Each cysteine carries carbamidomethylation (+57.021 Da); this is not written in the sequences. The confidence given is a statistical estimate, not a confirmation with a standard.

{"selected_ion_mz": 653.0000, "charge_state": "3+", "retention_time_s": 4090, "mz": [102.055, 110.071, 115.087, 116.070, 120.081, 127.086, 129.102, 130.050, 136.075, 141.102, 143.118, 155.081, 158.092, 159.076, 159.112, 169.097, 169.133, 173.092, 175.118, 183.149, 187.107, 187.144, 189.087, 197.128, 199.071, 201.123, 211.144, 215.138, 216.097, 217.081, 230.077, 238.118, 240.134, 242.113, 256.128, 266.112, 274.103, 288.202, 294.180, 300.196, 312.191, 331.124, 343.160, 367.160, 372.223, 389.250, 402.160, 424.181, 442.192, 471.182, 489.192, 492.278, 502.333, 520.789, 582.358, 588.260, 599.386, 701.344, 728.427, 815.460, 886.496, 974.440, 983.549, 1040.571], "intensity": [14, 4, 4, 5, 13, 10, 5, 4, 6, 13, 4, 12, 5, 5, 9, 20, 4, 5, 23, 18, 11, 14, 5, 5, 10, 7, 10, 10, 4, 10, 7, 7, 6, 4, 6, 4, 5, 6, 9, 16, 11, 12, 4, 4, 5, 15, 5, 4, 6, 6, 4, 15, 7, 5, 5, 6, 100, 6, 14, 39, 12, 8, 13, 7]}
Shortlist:
- VSATNDLSEGPASEPITIR | 0.99
Elemental formula: C82H137N23O32; Calculated mass: 1955.9800 Da; Precursor error: -0.9 ppm; Bonds covered: 13 of 18; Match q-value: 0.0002; Measured neutral mass: 1955.978 Da; Stretches of unproven order: V1-S2, A3-D6, S8-E9
Assigned peaks: [(102.055, "imm E"), (127.086, "internal GP-CO"), (155.081, "internal GP"), (158.092, "y1-NH3"), (159.076, "internal SA"), (159.112, "a2"), (169.097, "b2-H2O"), (173.092, "internal AT"), (175.118, "y1"), (183.149, "internal PI-CO"), (187.107, "b2"), (187.144, "internal IT-CO"), (189.087, "internal SE-CO"), (197.128, "internal IT-H2O"), (199.071, "internal SE-H2O"), (201.123, "internal LS"), (211.144, "internal PI"), (215.138, "internal IT"), (216.097, "internal TN"), (217.081, "internal SE"), (230.077, "internal ND"), (238.118, "internal PAS-H2O"), (240.134, "b3-H2O"), (256.128, "internal PAS"), (274.103, "internal SEG"), (288.202, "y2"), (294.180, "internal PIT-H2O"), (300.196, "y5^2"), (312.191, "internal PIT"), (331.124, "internal TND"), (343.160, "internal NDL"), (372.223, "y3-NH3"), (389.250, "y3"), (402.160, "internal ATND"), (492.278, "y9^2"), (502.333, "y4"), (520.789, "y10^2"), (582.358, "y5-NH3"), (588.260, "b6"), (599.386, "y5"), (701.344, "b7"), (728.427, "y6"), (815.460, "y7"), (886.496, "y8"), (974.440, "b10"), (983.549, "y9"), (1040.571, "y10")]

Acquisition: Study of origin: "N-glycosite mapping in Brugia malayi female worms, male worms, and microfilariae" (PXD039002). Sample organism: Brugia malayi. Sample conditions: material: microfilariae; time: microfilariae; treatment: PNGase F deglycosylation in 18O water; extract: total tryptic peptides (no enrichment). Cleaved with trypsin. Acquired on Q Exactive with HCD.